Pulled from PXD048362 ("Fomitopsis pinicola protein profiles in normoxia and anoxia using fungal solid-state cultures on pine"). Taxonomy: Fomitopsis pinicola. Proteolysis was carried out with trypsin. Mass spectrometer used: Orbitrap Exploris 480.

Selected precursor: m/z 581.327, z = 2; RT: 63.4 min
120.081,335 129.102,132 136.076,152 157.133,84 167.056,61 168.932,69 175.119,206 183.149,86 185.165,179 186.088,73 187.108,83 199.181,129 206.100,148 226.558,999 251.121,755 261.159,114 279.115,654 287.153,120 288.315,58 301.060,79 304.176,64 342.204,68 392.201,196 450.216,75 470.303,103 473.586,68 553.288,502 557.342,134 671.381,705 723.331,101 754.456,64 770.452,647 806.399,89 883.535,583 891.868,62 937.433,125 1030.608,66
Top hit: MFLVNSPVVR - firm, 99%
PTMs: none
Molecular formula: C53H88N14O13S
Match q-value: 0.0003
Stretches of unproven order: P7-V9
Fragment assignments:
120.081 imm. F
175.119 y1
251.121 a2
261.159 internal FL
279.115 b2
392.201 b3
470.303 y4
557.342 y5
671.381 y6
770.452 y7
883.535 y8
1030.608 y9